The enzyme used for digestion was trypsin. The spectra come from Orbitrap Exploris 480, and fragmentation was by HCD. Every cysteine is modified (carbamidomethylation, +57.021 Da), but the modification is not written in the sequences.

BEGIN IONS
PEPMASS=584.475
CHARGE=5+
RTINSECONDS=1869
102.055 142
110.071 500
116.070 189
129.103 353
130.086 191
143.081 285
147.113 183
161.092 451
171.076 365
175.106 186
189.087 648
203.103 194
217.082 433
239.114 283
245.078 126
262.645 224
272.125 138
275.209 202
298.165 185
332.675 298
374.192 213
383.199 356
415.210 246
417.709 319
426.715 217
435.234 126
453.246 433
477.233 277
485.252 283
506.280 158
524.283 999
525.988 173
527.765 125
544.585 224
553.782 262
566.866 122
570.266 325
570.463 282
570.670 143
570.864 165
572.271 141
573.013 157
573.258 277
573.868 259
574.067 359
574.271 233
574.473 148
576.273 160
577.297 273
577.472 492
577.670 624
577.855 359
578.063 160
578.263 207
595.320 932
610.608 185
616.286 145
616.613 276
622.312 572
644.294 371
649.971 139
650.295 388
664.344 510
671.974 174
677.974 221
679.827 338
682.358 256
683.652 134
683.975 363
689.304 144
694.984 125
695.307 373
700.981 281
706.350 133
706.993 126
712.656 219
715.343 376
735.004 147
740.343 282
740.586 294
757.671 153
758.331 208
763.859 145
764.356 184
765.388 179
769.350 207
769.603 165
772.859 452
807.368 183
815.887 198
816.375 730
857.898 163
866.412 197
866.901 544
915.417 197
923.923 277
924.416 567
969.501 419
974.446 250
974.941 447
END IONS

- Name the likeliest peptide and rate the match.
  HTTIAASTSTTDTSDANHHPTTEHEKK - 99%

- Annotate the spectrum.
  imm. E at 102.055 | imm. H at 110.071 | y1-H2O at 129.103 | y1-NH3 at 130.086 | y1 at 147.113 | b2 at 239.114 | b5^2 at 262.645 | y2 at 275.209 | b6^2 at 298.165 | b7-H2O^2 at 332.675 | b8-H2O^2 at 383.199 | y10^3 at 415.210 | b9-H2O^2 at 426.715 | b4-H2O at 435.234 | b4 at 453.246 | b10-H2O^2 at 477.233 | y8^2 at 485.252 | b5-H2O at 506.280 | b5 at 524.283 | b11-H2O^2 at 527.765 | y9^2 at 553.782 | b6 at 595.320 | y16^3 at 616.286 | y10^2 at 622.312 | y17^3 at 649.971 | b7-H2O at 664.344 | b7 at 682.358 | y18^3 at 683.652 | y12-NH3^2 at 706.350 | y19^3 at 712.656 | y13-NH3^2 at 763.859 | y13-NH3^2 isotope at 764.356 | b8-H2O at 765.388 | y14-NH3^2 at 807.368 | y14^2 at 815.887 | y15-NH3^2 at 857.898 | y15^2 at 866.412 | y16-NH3^2 at 915.417 | y16^2 at 923.923 | y8 at 969.501 | y17^2 at 974.446 | y17^2 isotope at 974.941

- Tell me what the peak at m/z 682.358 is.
  The signal at m/z 682.358 is annotated b7: the first 7 residues (HTTIAAS), charge 1+.

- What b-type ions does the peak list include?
  b2, b4, b5, b6 and b7.

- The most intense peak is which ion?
  That's b5 at m/z 524.283, in other words the first 5 residues (HTTIA), charge 1+.

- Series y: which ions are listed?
  y1, y2, y8, y9, y10, y14, y15, y16, y17, y18 and y19.